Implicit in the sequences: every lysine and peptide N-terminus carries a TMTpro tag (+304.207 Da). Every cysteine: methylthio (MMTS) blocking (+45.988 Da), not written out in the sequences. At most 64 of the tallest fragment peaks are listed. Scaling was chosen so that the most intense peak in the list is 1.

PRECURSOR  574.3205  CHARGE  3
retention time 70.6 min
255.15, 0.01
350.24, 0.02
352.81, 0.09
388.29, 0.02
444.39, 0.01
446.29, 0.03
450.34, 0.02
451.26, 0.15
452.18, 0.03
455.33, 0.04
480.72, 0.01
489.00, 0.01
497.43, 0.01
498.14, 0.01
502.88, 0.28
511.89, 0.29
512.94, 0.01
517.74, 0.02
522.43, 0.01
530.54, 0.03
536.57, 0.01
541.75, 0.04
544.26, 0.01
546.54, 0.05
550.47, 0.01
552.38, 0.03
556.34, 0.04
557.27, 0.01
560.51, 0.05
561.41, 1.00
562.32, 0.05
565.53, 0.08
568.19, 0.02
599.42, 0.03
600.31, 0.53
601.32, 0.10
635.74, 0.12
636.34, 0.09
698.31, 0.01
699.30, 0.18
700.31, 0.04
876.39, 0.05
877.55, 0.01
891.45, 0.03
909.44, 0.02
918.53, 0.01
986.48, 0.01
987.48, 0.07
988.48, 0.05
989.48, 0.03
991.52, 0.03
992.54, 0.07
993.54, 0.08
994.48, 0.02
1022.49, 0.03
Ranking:
1) STLTDSLVCK (0.99)
Calculated mass: 1719.9396 Da | Explained intensity: 69% | Backbone bonds with an ion: 4 of 9 | Protein match: Elongation factor 2 (EEF2, P13639) | Protein positions: 33-42 | Stretches of unproven order: S1-S6
Marked peaks: 451.26 y1, 600.31 y2, 699.30 y3, 455.33 b6++, 1022.49 b7, 511.89 b7++, 561.41 b8++, 635.74 b9++, 891.45 b6-H2O, 446.29 b6-H2O++, 502.88 b7-H2O++, 552.38 b8-H2O++, 452.18 y1 isotope, 601.32 y2 isotope, 700.31 y3 isotope

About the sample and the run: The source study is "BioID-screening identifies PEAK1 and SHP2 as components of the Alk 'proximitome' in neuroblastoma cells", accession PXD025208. This one is from Homo sapiens. Conditions of this sample: strain: neuroblastoma cell line expressing inducible ALK-BirA*; material: cells; extract: streptavidin pull-down of biotinylated proteins. Protease used: trypsin. Spectra were acquired by CID fragmentation; the instrument was Orbitrap Fusion Lumos. Low-resolution MS/MS; allow 0.5 m/z on fragment masses.